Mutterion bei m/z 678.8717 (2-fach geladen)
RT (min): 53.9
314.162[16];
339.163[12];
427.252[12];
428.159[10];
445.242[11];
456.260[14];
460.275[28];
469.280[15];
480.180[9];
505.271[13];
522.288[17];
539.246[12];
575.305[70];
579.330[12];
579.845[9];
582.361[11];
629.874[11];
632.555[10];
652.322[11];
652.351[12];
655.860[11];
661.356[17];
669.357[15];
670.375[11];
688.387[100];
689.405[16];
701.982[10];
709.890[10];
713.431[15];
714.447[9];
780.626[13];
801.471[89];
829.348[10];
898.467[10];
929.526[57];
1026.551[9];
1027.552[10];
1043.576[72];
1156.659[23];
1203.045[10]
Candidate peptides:
1. AELNQLLDLAEK | 0.99
Formula: C59H101N15O21
Calculated mass: 1355.7296 Da
Error: -0.6 ppm
Species: Candidatus Lokiarchaeum
Annotated peaks: 456.260 y8-H2O++; 460.275 y4; 469.280 LNQL internal; 522.288 y9++; 539.246 b5-NH3; 575.305 y5; 652.322 b6-NH3; 669.357 b6; 670.375 y6-H2O; 688.387 y6; 801.471 y7; 929.526 y8; 1026.551 y9-NH3; 1027.552 y9-NH3 isotope; 1043.576 y9; 1156.659 y10

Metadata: The sample was prepared from Candidatus Lokiarchaeum ossiferum. Sample conditions: material: formaldehyde-crosslinked cell lysate; treatment: anti-Lokiactin antibody pull-down; extract: immunoprecipitation, on-bead digest. Cleavage enzyme: trypsin. Instrument of acquisition: timsTOF HT.